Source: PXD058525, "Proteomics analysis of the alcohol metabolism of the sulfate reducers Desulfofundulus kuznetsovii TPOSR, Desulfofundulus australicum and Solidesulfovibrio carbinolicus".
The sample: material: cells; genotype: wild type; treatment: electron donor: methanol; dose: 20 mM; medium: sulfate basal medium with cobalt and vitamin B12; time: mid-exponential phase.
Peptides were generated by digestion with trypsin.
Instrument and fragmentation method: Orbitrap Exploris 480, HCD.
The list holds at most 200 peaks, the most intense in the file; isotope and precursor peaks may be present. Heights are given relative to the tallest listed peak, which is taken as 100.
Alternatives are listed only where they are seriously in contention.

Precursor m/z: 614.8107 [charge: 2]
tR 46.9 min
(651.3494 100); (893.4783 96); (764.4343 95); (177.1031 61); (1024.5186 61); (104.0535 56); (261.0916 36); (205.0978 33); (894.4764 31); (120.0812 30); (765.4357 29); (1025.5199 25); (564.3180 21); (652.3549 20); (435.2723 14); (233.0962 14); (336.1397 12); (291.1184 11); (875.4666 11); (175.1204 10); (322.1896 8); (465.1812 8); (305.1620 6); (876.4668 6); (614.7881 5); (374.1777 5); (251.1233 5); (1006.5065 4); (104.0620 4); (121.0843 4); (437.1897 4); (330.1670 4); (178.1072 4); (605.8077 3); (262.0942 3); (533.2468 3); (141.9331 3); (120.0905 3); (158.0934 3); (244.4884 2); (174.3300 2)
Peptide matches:
- GFMELSELFR [99%]
PTMs: none; Calculated mass: 1227.5958 Da; Explained intensity: 96%; Protein match: Thiamine S protein (C3Y92_00785, A0A4P6HFC4); Observed mass: 1227.607 Da; Residues whose order the peaks leave open: G1-F2
Marked peaks: {"651.3494": "y5", "893.4783": "y7", "764.4343": "y6", "177.1031": "a2", "1024.5186": "y8", "104.0535": "imm(M)", "261.0916": "int. ME", "205.0978": "b2", "894.4764": "y7 iso1", "120.0812": "imm(F)", "765.4357": "y6 iso1", "1025.5199": "y8 iso1", "564.3180": "y4", "652.3549": "y5 iso1", "435.2723": "y3", "233.0962": "int. ME-CO", "336.1397": "b3", "875.4666": "y7-H2O", "175.1204": "y1", "322.1896": "y2", "465.1812": "b4", "305.1620": "y2-NH3", "876.4668": "y7-H2O iso1", "374.1777": "int. MEL", "1006.5065": "y8-H2O", "121.0843": "imm(F) iso1", "437.1897": "a4", "330.1670": "int. ELS", "178.1072": "a2 iso1", "605.8077": "parent-H2O++", "262.0942": "int. ME iso1", "158.0934": "y1-NH3"}